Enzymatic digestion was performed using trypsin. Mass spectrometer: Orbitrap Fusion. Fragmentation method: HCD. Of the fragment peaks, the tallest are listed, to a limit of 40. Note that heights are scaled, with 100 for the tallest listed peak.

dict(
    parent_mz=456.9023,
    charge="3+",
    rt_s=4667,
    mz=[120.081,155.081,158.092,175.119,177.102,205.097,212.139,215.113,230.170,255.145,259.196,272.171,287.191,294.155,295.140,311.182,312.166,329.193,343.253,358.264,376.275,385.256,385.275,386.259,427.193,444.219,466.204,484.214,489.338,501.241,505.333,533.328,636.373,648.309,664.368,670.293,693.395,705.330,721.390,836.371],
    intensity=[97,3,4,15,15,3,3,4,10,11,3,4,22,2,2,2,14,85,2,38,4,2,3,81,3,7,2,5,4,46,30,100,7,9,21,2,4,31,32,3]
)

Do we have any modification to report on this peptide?
Yes, it carries a TMT 6/10/11-plex tag on the N-terminus.

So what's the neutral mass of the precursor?
Subtract 1.00728 from the m/z and multiply the result by 3: 1367.685 Da.

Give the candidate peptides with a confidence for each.
1. [TMT6plex]-GVFMGFGDGPR	0.99

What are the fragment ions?
533.328 [b3], 120.081 [imm(F)], 329.193 [y3], 386.259 [b2], 501.241 [y5], 358.264 [a2], 721.390 [b5], 705.330 [y7], 505.333 [a3], 287.191 [b1], 664.368 [b4], 175.119 [y1], 177.102 [int GF-CO], 312.166 [y3-NH3], 255.145 [y2-NH3], 230.170 [whole tag], 648.309 [y6], 636.373 [a4], 444.219 [y4], 484.214 [y5-NH3], 158.092 [y1-NH3], 272.171 [y2], 693.395 [a5], 259.196 [a1], 205.097 [int GF], 155.081 [int GP], 836.371 [y8], 427.193 [y4-NH3], 311.182 [y3-H2O]

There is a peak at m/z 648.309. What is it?
What appears at m/z 648.309 is y6, namely the last 6 residues (FGDGPR), charge 1+.

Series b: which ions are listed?
b1, b2, b3, b4 and b5.